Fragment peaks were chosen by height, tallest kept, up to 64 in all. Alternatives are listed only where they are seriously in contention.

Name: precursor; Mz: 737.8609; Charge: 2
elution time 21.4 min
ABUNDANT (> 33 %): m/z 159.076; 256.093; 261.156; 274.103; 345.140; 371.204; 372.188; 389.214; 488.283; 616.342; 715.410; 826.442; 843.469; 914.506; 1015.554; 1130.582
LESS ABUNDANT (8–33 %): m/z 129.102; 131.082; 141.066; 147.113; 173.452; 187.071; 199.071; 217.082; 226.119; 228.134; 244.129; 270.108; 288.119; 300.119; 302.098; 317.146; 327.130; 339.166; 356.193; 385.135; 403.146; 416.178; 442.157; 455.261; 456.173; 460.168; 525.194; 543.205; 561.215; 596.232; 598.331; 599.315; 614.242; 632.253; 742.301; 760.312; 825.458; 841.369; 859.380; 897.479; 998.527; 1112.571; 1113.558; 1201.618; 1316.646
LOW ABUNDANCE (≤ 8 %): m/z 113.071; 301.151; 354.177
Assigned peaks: 129.102 y1-H2O; 131.082 a2; 141.066 b2-H2O; 147.113 y1; 159.076 b2; 187.071 internal DA; 199.071 internal TD-H2O; 217.082 internal TD; 228.134 internal QV; 244.129 y2-NH3; 256.093 b3-H2O; 261.156 y2; 270.108 internal TDA-H2O; 274.103 b3; 288.119 internal TDA; 301.151 internal TAQ; 302.098 internal DAD; 317.146 a4; 327.130 b4-H2O; 345.140 b4; 356.193 internal QVQ; 371.204 y3-H2O; 372.188 y3-NH3; 389.214 y3; 403.146 internal TDAD; 416.178 internal DTAQ; 442.157 b5-H2O; 455.261 internal QVQV; 460.168 b5; 488.283 y4; 543.205 b6-H2O; 561.215 b6; 599.315 y5-NH3; 614.242 b7-H2O; 616.342 y5; 632.253 b7; 715.410 y6; 742.301 b8-H2O; 760.312 b8; 826.442 y7-NH3; 841.369 b9-H2O; 843.469 y7; 859.380 b9; 897.479 y8-NH3; 914.506 y8; 998.527 y9-NH3; 1015.554 y9; 1112.571 y10-H2O; 1113.558 y10-NH3; 1130.582 y10; 1201.618 y11; 1316.646 y12
Rank 1: GTDADTAQVQVQNK 99%
PTMs: none | Calculated mass: 1473.7059 Da | Intensity explained: 93% | Bond coverage: 12 of 13 | Organism: Sulfurospirillum multivorans | Precursor neutral mass: 1473.707 Da

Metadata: Organisms in this study: Sulfurospirillum multivorans and Sulfurospirillum cavolei NBRC 109482. Experimental condition: material: cells; extract: crude extract, short SDS gel cleanup. The digesting enzyme was trypsin. Acquired on Orbitrap Fusion with HCD.